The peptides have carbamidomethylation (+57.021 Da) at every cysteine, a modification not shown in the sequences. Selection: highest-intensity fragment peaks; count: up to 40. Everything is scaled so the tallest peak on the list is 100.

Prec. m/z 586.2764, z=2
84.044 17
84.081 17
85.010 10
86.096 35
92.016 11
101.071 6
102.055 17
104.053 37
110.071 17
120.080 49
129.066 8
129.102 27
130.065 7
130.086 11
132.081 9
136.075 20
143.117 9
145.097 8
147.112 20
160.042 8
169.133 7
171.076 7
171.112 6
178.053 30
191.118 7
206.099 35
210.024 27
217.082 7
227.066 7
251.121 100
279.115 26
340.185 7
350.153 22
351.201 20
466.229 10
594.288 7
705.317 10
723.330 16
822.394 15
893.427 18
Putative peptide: MFAVEQDGFK
Confidence: 99%
Other candidates: none
Mods: none
Molecular formula: C53H78N12O16S
Monoisotopic mass: 1170.5379 Da
Precursor mass error: +0.3 ppm
Share of listed intensity explained: 64%
Bond coverage: 7 of 9
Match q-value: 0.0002
Termini: one end was not made by the enzyme
Residues whose order the peaks leave open: M1-F2, G8-F9
Fragment ions: 84.044 (E-H2O immonium) | 84.081 (K-NH3 immonium) | 101.071 (Q immonium) | 102.055 (E immonium) | 104.053 (M immonium) | 120.080 (F immonium) | 129.102 (y1-H2O) | 130.086 (y1-NH3) | 143.117 (internal-AV-CO) | 147.112 (y1) | 171.112 (internal-AV) | 251.121 (a2) | 279.115 (b2) | 350.153 (b3) | 351.201 (y3) | 466.229 (y4) | 594.288 (y5) | 705.317 (y6-H2O) | 723.330 (y6) | 822.394 (y7) | 893.427 (y8)

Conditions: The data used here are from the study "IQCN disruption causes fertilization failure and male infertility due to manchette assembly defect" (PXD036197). The sample derives from Mus musculus. The study examines how loss of the IQ-motif protein IQCN causes sperm head defects and fertilization failure. Calmodulin was immunoprecipitated from testes of wild-type and Iqcn knockout mice (two per group) and co-precipitated proteins were quantified label-free by LC-MS to find calmodulin-binding proteins altered by IQCN loss. Sample details: strain: C57BL/6J; material: testis; time: 8 weeks of age; extract: calmodulin immunoprecipitation eluate. Cleaved with trypsin. For these measurements the instrument was Q Exactive HF. Peaks come from MaxQuant's processed lists, in which most multiply charged fragments are given as 1+.